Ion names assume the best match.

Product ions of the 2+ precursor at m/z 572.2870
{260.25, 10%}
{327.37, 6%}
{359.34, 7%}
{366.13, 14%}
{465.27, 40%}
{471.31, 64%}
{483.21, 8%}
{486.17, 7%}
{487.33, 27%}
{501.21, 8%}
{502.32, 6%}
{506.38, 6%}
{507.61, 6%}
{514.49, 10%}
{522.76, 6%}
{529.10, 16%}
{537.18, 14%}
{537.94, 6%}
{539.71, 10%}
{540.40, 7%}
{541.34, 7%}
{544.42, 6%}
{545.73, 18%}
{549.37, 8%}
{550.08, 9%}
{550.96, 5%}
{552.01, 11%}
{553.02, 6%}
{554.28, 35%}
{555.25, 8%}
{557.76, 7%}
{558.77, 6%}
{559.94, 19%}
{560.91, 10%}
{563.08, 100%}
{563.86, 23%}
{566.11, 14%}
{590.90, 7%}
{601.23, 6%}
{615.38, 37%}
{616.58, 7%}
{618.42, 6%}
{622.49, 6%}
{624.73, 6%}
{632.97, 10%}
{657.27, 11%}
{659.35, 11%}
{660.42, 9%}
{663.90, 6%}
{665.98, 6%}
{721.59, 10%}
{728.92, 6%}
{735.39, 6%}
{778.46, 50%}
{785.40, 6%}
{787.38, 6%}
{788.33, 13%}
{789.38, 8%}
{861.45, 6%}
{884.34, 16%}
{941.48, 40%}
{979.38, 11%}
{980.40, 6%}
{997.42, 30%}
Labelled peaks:
563.08	parent-H2O^2
471.31	y7^2
778.46	y6
941.48	y7
615.38	y5
997.42	b8
487.33	y4
529.10	b4
884.34	b7
366.13	b3
979.38	b8-H2O
657.27	b5
260.25	y2
501.21	a4
359.34	y3
616.58	y5 13C
785.40	b6
Peptide: SDYYQQVIK, 0.99
PTMs: none
Calculated monoisotopic mass: 1142.5608 Da
Error: -1.2 ppm
Intensity explained: 50%
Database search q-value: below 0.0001
Precursor neutral mass: 1142.559 Da

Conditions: The sample originates from Magallana gigas. The sample: material: gill mitochondria; extract: phosphoprotein-enriched mitochondrial proteins. Protein cleavage by trypsin. Low-resolution MS/MS; allow 0.5 m/z on fragment masses.